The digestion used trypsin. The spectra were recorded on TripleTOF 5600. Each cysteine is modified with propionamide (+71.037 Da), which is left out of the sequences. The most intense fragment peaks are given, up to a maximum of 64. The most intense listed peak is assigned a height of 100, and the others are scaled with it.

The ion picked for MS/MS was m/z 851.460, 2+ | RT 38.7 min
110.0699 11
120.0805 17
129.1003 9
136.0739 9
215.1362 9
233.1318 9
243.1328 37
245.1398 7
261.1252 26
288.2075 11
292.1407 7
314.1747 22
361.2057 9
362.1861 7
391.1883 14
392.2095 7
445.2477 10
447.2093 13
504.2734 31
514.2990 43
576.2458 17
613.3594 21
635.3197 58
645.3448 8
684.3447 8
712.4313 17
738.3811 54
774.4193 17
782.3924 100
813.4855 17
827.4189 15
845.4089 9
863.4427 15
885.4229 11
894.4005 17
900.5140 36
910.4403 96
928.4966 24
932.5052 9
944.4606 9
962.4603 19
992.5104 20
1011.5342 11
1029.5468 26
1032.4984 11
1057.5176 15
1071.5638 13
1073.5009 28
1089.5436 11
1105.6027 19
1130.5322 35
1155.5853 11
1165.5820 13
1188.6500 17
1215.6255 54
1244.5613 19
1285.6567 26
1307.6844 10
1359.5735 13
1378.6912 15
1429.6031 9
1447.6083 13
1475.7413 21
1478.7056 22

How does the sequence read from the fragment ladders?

From precursor m/z 851.460 and charge 2+, the neutral mass comes to 1700.905 Da.

Starting from water plus a proton (19.018), the y series reads from the C-terminus:
y2 288.2075: +269.1897 = tentatively L/I + R, order unknown
y4 514.2990: +226.0915 = tentatively E + P, order unknown
y5 613.3594: +99.0604 = V
y6 712.4313: +99.0719 = V
y7 813.4855: +101.0542 = T
y8 900.5140: +87.0285 = S
y9 1029.5468: +129.0328 = E
y10 1215.6255: +186.0787 = W
y11 1378.6912: +163.0657 = Y
y12 1475.7413: +97.0501 = P
Going from the last y ion to the whole peptide (MH+): 226.17 = a gap consistent with L/I + L/I

b ladder as read from the N-terminus, with a proton (1.007) as the base:
b 1089.5436: +1088.5363 = an unassigned stretch
b 1285.6567: +196.1131 = tentatively P + V, order unknown
MH+ - H2O - last b ion: 398.25 = an unassigned stretch

Across the two ladders, b 1285.6567 to the complement of y 514.2990: 97.04 = P
Across the two ladders, b 1285.6567 to the complement of y 288.2075: 129.06 = E

Sequence with mass gaps: <gap 226.17>PYWESTVVPE<gap 269.1897>.

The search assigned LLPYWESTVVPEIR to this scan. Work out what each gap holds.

226.17 = LL (calculated 226.168)
269.1897 = IR (calculated 269.185)
Its calculated mass is 1700.914 Da, and the precursor gives 1700.905.

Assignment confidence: very strong
Interpreted peaks:
136.0739	Y immonium
288.2075	y2
514.2990	y4
576.2458	int. PYWE
613.3594	y5
712.4313	y6
738.3811	y12^2
813.4855	y7
900.5140	y8
1011.5342	y9-H2O
1029.5468	y9
1071.5638	b9-H2O
1089.5436	b9
1188.6500	b10
1215.6255	y10
1285.6567	b11
1378.6912	y11
1475.7413	y12
Probable co-eluting peptide: IEAPPHIFSISDNGYQFMLTDR (3+), giving b2 243.1328, y3 391.1883, y4 504.2734, y7 910.4403, b9 992.5104, y8 1073.5009, b10 1105.6027, y10 1244.5613